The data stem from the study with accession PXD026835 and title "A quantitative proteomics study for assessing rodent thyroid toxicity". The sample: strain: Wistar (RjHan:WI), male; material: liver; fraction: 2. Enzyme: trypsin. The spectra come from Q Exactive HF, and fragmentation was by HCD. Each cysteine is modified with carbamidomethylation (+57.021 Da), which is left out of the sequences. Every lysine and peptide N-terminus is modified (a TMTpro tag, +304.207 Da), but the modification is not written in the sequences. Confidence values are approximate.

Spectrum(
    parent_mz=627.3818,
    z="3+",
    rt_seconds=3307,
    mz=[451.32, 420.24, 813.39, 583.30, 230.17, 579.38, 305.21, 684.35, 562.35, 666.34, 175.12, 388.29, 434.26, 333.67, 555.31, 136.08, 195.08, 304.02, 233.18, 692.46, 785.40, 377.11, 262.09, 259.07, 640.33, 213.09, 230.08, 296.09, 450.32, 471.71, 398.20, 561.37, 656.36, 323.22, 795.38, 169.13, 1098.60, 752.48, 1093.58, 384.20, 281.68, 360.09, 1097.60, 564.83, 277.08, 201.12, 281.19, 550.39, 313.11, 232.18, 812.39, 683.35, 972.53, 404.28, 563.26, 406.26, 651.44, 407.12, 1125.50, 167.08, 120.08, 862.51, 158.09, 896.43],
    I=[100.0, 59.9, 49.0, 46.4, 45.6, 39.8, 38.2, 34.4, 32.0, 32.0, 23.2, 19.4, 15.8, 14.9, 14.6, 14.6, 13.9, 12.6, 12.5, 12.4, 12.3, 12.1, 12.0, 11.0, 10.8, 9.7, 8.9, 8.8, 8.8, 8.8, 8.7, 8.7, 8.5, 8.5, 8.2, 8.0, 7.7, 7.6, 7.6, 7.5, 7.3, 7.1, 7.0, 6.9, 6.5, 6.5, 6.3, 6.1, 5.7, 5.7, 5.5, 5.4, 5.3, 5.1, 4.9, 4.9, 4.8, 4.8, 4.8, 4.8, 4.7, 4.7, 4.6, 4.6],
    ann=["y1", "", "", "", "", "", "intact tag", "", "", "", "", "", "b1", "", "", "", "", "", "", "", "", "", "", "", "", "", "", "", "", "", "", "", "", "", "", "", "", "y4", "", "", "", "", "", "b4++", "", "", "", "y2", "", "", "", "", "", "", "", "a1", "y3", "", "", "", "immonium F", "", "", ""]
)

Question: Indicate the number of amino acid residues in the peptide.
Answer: 8 residues.

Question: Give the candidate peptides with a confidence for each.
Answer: EKFDTTVK
How sure: very strong

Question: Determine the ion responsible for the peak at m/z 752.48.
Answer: m/z 752.48 is labelled y4, which refers to the last 4 residues (TTVK), charge 1+.

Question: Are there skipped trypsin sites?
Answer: Missed cleavages: 1; C-terminal to K2.